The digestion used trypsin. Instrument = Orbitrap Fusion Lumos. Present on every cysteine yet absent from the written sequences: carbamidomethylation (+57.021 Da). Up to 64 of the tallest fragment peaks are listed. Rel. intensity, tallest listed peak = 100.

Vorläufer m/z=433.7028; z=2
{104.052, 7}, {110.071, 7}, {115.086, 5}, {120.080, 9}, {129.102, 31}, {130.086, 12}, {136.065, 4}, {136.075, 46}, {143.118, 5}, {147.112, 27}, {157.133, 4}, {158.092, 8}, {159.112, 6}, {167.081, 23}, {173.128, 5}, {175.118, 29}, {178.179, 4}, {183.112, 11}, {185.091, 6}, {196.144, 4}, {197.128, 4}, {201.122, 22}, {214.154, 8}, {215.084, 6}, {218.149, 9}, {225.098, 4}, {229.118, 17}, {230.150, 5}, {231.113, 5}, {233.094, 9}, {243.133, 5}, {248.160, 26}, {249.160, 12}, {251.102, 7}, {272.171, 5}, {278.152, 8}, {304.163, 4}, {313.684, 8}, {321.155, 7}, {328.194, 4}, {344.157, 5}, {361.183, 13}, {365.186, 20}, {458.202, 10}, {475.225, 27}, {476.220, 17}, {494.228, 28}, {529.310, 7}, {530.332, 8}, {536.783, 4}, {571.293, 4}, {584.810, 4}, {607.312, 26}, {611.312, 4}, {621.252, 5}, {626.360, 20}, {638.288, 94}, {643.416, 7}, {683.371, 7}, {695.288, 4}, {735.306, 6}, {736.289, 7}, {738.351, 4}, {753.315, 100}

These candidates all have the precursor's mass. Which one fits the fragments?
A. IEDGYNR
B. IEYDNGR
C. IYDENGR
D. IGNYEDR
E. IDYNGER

(E)
The b and y ion matches total 3 for A, 4 for B, 3 for C, 2 for D and 7 for E.

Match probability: 99%
Peak identities: Y immonium at 136.08, y1-NH3 at 158.09, y1 at 175.12, a2 at 201.12, b2 at 229.12, y2 at 304.16, y3-NH3 at 344.16, y3 at 361.18, y4-NH3 at 458.20, y4 at 475.23, y5 at 638.29, y6-H2O at 735.31, y6-NH3 at 736.29, y6 at 753.32